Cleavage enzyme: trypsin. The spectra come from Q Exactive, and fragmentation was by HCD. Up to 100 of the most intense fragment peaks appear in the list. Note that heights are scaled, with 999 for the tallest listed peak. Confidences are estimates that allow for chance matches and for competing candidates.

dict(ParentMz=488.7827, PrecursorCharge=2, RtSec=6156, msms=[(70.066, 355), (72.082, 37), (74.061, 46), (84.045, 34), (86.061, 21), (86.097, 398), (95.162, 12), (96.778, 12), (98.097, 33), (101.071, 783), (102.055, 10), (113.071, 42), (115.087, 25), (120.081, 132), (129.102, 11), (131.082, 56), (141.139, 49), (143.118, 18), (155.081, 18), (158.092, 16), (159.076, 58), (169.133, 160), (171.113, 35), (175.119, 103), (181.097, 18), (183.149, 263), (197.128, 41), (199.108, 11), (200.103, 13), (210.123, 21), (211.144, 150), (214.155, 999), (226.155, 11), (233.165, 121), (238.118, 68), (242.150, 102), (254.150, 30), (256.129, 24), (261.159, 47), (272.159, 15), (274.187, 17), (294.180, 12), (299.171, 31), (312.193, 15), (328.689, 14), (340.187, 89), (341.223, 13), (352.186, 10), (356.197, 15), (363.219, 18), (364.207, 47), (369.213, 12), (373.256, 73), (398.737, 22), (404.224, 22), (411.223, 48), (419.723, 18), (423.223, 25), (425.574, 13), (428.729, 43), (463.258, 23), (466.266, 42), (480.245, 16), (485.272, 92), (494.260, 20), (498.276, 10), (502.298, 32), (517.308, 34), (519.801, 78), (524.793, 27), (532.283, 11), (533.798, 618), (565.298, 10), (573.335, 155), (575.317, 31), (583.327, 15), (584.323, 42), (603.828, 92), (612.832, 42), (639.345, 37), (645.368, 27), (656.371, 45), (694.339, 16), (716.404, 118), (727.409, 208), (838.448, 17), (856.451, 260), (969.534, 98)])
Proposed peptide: FLAQLTQR [probable, 95%]
Formula: C44H73N13O12 | Monoisotopic mass: 975.5502 Da | Matched intensity: 29% | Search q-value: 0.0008 | Observed mass: 975.551 Da
Marked peaks:
- 74.061: T immonium
- 84.045: Q-NH3 immonium
- 86.097: L/I immonium
- 101.071: Q immonium
- 120.081: F immonium
- 158.092: y1-NH3
- 175.119: y1
- 233.165: a2
- 261.159: b2
- 404.224: y3
- 517.308: y4
- 573.335: b5
- 645.368: y5
- 656.371: b6-H2O
- 716.404: y6